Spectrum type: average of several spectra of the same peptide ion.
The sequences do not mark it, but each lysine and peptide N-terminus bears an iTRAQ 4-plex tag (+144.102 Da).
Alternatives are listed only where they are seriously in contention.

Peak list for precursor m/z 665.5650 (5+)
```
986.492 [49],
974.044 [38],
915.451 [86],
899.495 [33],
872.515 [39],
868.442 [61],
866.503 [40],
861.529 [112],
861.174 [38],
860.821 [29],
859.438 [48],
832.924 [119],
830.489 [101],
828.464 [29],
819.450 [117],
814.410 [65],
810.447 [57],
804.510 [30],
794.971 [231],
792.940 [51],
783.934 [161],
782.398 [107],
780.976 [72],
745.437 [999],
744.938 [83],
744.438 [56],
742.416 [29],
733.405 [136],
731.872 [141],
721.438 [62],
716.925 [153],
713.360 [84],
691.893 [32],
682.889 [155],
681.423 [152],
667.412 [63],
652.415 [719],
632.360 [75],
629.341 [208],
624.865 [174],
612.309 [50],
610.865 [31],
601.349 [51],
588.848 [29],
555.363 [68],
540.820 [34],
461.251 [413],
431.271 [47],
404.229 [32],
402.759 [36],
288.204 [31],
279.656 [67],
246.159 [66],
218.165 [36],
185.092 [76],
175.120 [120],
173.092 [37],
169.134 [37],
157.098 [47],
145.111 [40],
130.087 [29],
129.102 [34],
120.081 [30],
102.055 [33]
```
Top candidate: TTGGPAPVVRPAIAGVATTTSLRADS[Phospho]PPAVIR
How sure: very likely, 95%
Could also be: nothing close
Elemental formula: C139[13C]3H244N42[15N]O46P | Bonds covered: 16 of 31 | Residues whose order the peaks leave open: T2-G3, P5-A6, P7-R10, P11-A12, I13-A14, T20-S26, P28-V30
Peak assignments:
745.437: b(15)^2+
652.415: y(6)
461.251: b(4)
794.971: b(16)^2+
629.341: b(6)
624.865: b(12)^2+
783.934: y(15)-98^2+
682.889: y(13)-98^2+
716.925: b(14)^2+
731.872: y(13)^2+
733.405: y(14)-98^2+
175.120: y(1)
832.924: y(15)^2+
819.450: y(16)-98^2+
782.398: y(14)^2+
830.489: b(17)^2+
632.360: y(12)-98^2+
555.363: y(5)
246.159: b(1)
721.438: y(7)-98
868.442: y(16)^2+
601.349: a(6)
859.438: y(16)-18^2+
157.098: internal GV
145.111: whole tag
173.092: internal AT
218.165: a(1)
540.820: b(10)^2+
129.102: internal GV-28
404.229: b(3)
288.204: y(2)
588.848: y(11)-98^2+

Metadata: Source organism: Mus musculus. Ion dissociation was performed by HCD.